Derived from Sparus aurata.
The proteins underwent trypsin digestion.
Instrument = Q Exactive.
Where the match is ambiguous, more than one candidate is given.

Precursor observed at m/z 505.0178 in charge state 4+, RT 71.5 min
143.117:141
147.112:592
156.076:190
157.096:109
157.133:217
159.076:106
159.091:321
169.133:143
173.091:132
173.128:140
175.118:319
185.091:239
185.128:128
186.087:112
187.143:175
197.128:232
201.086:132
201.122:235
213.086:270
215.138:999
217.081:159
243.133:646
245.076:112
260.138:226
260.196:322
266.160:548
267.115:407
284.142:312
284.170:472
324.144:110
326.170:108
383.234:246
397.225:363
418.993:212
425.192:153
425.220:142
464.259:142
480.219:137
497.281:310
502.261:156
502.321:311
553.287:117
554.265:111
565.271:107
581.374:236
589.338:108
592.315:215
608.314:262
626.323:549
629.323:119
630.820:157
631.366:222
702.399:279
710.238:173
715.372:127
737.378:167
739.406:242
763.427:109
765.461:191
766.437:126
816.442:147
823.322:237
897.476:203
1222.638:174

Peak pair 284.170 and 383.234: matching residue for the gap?
The step is 99.064; valine (V) has residue mass 99.068 and matches it.

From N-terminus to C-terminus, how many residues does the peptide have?
It has 17 residues.

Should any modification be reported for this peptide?
No, none.

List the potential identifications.
IETWHKPDLGTIENVHK
ID confidence: 99%

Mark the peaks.
y1 (147.112), Imm-W (159.091), a2 (215.138), b2 (243.133), y2-H2O (266.160), y2 (284.170), b3-H2O (326.170), y3 (383.234), int TWH (425.192), int ENVH (480.219), y4 (497.281), int TWHK (553.287), y15+++ (592.315), y5-H2O (608.314), y5 (626.323), b11-H2O++ (630.820), y6 (739.406), y8 (897.476), y11 (1222.638)

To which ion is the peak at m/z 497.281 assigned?
m/z 497.281 is identified as y4, representing the last 4 residues (NVHK), charge 1+.

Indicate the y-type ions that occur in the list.
y1, y2, y3, y4, y5, y6, y8, y11 and y15.

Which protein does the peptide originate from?
Phosphatidylinositol transfer protein beta isoform (LOC115582027, A0A671YA58), residues 111 to 127.